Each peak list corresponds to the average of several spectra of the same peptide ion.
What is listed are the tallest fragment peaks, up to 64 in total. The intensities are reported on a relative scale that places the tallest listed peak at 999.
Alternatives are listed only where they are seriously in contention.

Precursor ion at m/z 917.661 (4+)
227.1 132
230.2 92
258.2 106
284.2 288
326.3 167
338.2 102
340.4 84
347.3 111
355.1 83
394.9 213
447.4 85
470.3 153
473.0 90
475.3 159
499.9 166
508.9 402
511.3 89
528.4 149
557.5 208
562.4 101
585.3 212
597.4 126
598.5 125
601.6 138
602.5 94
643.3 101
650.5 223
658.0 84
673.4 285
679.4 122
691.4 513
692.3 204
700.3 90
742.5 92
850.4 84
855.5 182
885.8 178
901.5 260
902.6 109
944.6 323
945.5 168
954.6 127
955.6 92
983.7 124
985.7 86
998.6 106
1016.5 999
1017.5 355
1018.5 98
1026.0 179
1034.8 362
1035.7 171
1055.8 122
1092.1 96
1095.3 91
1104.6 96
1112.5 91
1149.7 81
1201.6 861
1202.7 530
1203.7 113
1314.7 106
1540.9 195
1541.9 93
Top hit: (ac)-ASHHSEPLDPADADDPSDNNPELPC(cam)PSYHIVTK
P(correct): 0.99
Modifications: acetylation on the N-terminus and carbamidomethylation on C25 | Matched intensity: 66%
Peaks accounted for: [(347.3, "y3"), (597.4, "y5"), (944.6, "y8"), (473.0, "y8++"), (1104.6, "y9"), (1201.6, "y10"), (601.6, "y10++"), (1314.7, "y11"), (1540.9, "y13"), (1034.8, "y18++"), (1092.1, "y19++"), (1149.7, "y20++"), (338.2, "b3"), (475.3, "b4"), (562.4, "b5"), (691.4, "b6"), (394.9, "b7++"), (901.5, "b8"), (1016.5, "b9"), (508.9, "b9++"), (557.5, "b10++"), (650.5, "b12++"), (230.2, "y2-H2O"), (673.4, "b6-H2O"), (658.0, "y11++ or y17+++"), (742.5, "y6-H2O or b21+++"), (998.6, "b19-H2O++ or b9-H2O"), (692.3, "b6 isotope"), (902.6, "b8 isotope"), (945.5, "y8 isotope"), (1017.5, "b9 isotope"), (1202.7, "y10 isotope"), (1541.9, "y13 isotope")]

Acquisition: Sample species: Zea mays. Fragmentation was done with HCD. Fragment tolerance: 0.5 m/z.